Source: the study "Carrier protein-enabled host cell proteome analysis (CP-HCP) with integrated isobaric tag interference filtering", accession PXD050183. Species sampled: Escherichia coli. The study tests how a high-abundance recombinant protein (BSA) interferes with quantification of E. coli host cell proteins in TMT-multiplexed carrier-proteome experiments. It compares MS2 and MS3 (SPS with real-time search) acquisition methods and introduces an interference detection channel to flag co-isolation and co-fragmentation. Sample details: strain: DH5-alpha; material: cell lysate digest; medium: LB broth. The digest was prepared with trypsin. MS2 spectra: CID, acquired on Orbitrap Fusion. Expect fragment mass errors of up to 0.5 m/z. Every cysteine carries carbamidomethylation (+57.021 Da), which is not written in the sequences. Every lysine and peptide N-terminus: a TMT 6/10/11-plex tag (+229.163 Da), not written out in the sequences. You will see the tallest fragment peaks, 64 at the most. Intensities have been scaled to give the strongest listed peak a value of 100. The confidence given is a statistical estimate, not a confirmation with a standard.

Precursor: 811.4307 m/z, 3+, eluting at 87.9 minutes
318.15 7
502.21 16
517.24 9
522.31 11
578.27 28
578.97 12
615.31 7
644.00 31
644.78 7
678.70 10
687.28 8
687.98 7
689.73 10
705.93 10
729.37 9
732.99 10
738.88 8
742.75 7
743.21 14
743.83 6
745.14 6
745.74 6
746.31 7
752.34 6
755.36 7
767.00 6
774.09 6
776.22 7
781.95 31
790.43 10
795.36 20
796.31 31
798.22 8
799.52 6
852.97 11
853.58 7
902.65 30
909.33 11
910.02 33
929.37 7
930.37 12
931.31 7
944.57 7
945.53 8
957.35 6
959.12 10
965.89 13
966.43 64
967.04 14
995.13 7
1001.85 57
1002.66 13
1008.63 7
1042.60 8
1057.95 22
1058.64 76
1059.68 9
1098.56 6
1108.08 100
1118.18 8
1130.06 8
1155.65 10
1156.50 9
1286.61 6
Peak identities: 318.15 = y3+ | 502.21 = y5+ | 615.31 = y6+ | 930.37 = y9+ | 929.37 = b6+ | 1042.60 = b7+ | 1155.65 = b8+ | 1286.61 = b9+ | 644.00 = b9++ | 795.36 = b12++ | 852.97 = b13++ | 909.33 = b14++ | 966.43 = b15++ | 1001.85 = b16++ | 1057.95 = b17++ | 1108.08 = b18++ | 1098.56 = b18-H2O++ | 931.31 = y9+ isotope | 1156.50 = b8+ isotope
Peptide matches:
#1 IDNEEVLIMSESDILAIVEA [high]
Modifications: only the fixed ones | Formula: C103[13C]4H179N22[15N]O38S | Calculated monoisotopic mass: 2431.2607 Da | Precursor mass error: +3.9 ppm | Matched intensity: 42% | Cleavages seen: 12 of 19 | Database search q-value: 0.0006 | Protein: Co-chaperonin GroES (groES, P0A6G1) | Order not fixed by the main ion series: I1-V6, S10-E11, E19-A20